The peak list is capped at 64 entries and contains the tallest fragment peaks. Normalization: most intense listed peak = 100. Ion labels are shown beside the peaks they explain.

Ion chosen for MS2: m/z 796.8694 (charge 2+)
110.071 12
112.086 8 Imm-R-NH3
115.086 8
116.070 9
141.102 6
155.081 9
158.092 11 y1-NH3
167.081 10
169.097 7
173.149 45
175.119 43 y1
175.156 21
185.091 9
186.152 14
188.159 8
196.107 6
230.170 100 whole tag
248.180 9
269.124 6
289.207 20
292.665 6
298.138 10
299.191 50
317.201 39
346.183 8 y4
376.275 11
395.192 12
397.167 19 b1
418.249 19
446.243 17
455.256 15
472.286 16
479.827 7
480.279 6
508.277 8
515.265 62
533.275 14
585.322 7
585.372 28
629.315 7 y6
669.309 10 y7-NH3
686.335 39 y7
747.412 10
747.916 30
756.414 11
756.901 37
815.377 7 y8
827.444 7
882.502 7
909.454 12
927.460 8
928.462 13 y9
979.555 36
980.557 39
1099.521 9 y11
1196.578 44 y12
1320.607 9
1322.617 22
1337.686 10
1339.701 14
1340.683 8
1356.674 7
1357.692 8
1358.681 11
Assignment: [TMT6plex]-S[Phospho]PGNLEGPWGGGR
Confidence: 90%
Calculated monoisotopic mass: 1591.7347 Da
Precursor mass error: -6.6 ppm
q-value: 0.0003
From protein: Putative GTP-binding protein 6 (GTPBP6, O43824)
Location: 43-55
Observed mass: 1591.724 Da
Order taken from the database: G3-N4, P8-W9

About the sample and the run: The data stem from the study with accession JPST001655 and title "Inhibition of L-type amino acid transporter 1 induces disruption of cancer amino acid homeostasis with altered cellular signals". Species: Homo sapiens. Conditions of this sample: material: biliary tract cancer cells; strain: KKU-100; time: 15 min; extract: Fe(III)-IMAC phosphopeptide enrichment. Protein digestion was performed with trypsin. Note that the instrument was Q Exactive.